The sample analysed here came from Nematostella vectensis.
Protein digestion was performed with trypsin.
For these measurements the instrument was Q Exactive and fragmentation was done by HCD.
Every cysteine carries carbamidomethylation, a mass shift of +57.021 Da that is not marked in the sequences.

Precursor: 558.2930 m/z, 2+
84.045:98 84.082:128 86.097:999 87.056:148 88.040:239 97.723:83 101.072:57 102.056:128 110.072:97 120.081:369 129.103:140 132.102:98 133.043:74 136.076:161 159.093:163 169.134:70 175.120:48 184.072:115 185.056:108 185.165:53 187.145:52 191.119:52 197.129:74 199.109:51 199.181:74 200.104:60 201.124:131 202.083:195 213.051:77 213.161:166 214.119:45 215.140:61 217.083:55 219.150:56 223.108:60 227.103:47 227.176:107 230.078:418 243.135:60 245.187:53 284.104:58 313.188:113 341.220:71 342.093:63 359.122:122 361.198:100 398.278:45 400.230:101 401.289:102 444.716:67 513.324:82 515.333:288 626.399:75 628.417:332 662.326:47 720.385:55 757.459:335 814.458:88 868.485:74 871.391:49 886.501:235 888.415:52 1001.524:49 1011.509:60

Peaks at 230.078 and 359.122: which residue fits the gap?
The gap amounts to 129.044; the matching residue is glutamate (E) at residue mass 129.043.

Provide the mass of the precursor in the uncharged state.
1114.571 Da = 2 × (m/z − 1.00728).

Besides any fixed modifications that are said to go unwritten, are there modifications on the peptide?
None.

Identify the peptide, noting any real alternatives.
NDEELNRLL
ID confidence: 99%
Lower-ranked matches: none in contention

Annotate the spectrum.
E-H2O immonium at 84.05; L/I immonium at 86.10; a1 at 87.06; D immonium at 88.04; E immonium at 102.06; y1 at 132.10; a2 at 202.08; b2-NH3 at 213.05; internal EL-CO at 215.14; y2-H2O at 227.18; b2 at 230.08; internal EL at 243.14; y2 at 245.19; b3-NH3 at 342.09; b3 at 359.12; y3 at 401.29; y4 at 515.33; y5 at 628.42; y6 at 757.46; y7-H2O at 868.49; b7 at 871.39; y7 at 886.50; y8 at 1001.52

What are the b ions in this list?
b2, b3 and b7.

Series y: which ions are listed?
y1, y2, y3, y4, y5, y6, y7 and y8.

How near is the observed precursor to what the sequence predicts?
Computed m/z 558.2882, giving +8.6 ppm error.